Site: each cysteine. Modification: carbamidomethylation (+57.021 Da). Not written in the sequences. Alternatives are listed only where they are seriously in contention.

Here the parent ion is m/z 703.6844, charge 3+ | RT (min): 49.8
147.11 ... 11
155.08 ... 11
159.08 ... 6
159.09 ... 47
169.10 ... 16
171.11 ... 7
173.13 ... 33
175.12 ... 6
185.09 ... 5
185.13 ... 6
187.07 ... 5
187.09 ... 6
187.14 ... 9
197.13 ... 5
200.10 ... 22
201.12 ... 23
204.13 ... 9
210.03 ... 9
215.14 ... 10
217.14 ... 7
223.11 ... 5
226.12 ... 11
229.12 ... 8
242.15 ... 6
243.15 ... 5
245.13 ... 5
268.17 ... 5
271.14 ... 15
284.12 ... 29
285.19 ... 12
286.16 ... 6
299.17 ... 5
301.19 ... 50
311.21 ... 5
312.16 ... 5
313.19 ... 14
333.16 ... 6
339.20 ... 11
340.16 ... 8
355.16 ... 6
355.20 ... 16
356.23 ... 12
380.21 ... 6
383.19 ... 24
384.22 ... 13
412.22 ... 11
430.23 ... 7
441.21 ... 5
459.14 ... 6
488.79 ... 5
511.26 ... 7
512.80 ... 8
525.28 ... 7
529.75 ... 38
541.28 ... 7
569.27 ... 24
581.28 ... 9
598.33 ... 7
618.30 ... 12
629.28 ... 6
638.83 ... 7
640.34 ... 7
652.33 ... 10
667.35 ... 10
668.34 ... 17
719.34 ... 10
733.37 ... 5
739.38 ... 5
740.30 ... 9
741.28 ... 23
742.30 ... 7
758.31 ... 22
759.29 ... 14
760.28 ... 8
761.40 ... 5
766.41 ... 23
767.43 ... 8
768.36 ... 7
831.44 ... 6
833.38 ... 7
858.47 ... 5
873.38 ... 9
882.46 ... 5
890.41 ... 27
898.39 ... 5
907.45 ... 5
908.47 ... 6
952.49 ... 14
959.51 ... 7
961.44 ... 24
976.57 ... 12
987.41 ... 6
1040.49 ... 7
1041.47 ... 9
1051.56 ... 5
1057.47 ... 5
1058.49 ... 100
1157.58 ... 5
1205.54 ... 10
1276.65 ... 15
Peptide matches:
1) AGALAPADVWVPAGNTGMEPGK	99%
PTMs: none
Molecular formula: C93H145N25O29S
Error: -2.2 ppm
Matched intensity: 58%
Bonds covered: 16 of 21
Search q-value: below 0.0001
Protein match: 60S acidic ribosomal protein P0 (FUG_LOCUS477282, A0A4U9EUQ8)
Organism: Gibberella zeae
Annotation: 1058.49: y11 | 301.19: y3 | 159.09: immonium W | 529.75: y11²⁺ | 284.12: int(PAD) | 890.41: y9 | 569.27: int(PADVW) | 961.44: y10 | 383.19: int(PADV) | 766.41: b9 | 200.10: b3 | 668.34: int(PADVWV) | 169.10: int(AP) | 952.49: b10 | 313.19: b4 | 384.22: b5 | 285.19: a4 | 356.23: a5 | 618.30: y6 | 226.12: int(PAG) | 412.22: y4-H2O | 147.11: y1 | 155.08: int(PG) | 667.35: b8 | 719.34: y7 | 873.38: y9-NH3 | 1041.47: y11-NH3 | 204.13: y2 | 340.16: int(PAGN) | 430.23: y4 | 1040.49: y11-H2O | 833.38: y8 | 242.15: int(GAL) | 286.16: int(VW) | 355.16: int(APAD) | 185.13: int(AL) | 1051.56: b11 | 268.17: int(VPA) | 197.13: int(VP) | 441.21: int(PAGNT) | 187.07: int(AD)

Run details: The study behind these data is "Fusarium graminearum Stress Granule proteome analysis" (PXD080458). The sample was taken from Fusarium graminearum. Conditions of this sample: extract: stress granule-enriched fraction. Digested with trypsin. Analysis was carried out on Q Exactive.